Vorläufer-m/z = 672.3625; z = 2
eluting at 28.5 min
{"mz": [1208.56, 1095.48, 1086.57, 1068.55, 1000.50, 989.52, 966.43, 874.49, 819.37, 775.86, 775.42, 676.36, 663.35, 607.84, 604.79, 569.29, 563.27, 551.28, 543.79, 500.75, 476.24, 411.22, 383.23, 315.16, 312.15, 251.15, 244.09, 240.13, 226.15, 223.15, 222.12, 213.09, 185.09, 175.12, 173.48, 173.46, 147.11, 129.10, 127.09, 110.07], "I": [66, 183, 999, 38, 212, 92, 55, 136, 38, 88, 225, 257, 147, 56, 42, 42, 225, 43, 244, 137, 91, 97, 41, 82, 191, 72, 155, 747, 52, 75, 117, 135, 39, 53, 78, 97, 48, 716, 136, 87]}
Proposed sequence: EKPDVVLSGSGQK [near certain]
Mods: none
Theoretical neutral mass: 1342.7092 Da
Error: +0.9 ppm
Matched intensity: 73%
Bond coverage: 9 of 12
Protein: Basement membrane-specific heparan sulfate proteoglycan core-like protein (ROHU_029862, A0A498LVR7)
Residues whose order the peaks leave open: G9-Q12
Annotation:
147.11  y1
476.24  y5
563.27  y6
676.36  y7
775.42  y8
874.49  y9
989.52  y10
1086.57  y11
543.79  y11^2
607.84  y12^2
569.29  b5
129.10  y1-18
315.16  y3-17
1068.55  y11-18
240.13  b2-18
551.28  b5-18
663.35  prec-18^2
185.09  internal PD-28
213.09  internal PD
226.15  internal KP
312.15  internal PDV
411.22  internal PDVV

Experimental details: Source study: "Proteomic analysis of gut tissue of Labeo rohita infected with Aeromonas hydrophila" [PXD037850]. Taxon: Labeo rohita. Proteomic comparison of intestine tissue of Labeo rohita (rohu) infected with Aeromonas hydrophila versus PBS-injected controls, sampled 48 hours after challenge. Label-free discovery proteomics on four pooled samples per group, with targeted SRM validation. Conditions of this sample: material: intestine tissue; treatment: vehicle (PBS injection); time: 48 hours post infection. The sample was digested using trypsin. For these measurements the instrument was Orbitrap Fusion and fragmentation was done by HCD.